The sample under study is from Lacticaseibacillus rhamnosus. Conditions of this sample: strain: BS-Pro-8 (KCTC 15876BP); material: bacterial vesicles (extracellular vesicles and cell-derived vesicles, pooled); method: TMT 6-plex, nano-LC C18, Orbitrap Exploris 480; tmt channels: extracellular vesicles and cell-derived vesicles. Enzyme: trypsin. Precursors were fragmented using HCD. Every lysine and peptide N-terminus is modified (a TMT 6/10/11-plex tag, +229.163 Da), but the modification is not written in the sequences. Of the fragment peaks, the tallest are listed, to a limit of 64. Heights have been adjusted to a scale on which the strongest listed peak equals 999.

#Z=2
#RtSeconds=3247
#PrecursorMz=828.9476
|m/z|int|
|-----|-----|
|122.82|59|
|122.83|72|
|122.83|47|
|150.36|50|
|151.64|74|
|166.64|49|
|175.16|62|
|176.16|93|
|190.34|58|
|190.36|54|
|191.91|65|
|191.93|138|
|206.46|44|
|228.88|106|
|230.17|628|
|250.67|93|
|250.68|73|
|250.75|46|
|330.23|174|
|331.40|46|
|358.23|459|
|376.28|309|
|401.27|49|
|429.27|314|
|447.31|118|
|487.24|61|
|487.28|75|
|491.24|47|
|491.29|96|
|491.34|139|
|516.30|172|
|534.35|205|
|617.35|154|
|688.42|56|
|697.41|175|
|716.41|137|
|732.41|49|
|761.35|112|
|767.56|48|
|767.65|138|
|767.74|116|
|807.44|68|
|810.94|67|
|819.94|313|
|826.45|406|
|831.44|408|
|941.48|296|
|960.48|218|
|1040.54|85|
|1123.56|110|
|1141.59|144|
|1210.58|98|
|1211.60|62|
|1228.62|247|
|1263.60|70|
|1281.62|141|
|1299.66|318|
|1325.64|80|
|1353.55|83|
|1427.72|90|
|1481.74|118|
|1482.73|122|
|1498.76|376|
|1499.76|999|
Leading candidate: QASTVDEYSAK
Confidence: almost certain
Runners-up: none close
Elemental formula: C66[13C]8H119N15[15N]2O25
Monoisotopic mass: 1655.8772 Da
Precursor mass error: +2.1 ppm
Intensity explained: 59%
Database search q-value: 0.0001
Organism: Lacticaseibacillus rhamnosus
Order taken from the database: none
Ion assignments:
230.17 → intact tag
358.23 → b1
831.44 → b6
826.45 → y5
1299.66 → y10
429.27 → b2
819.94 → prec-H2O++
376.28 → y1
941.48 → y6
1228.62 → y9
960.48 → b7
534.35 → y3
697.41 → y4
330.23 → a1
516.30 → b3
617.35 → b4
1141.59 → y8
1281.62 → b10
716.41 → b5
447.31 → y2
1123.56 → b8
1210.58 → b9
1040.54 → y7
1263.60 → b10-H2O
1211.60 → y9-NH3
688.42 → a5
401.27 → a2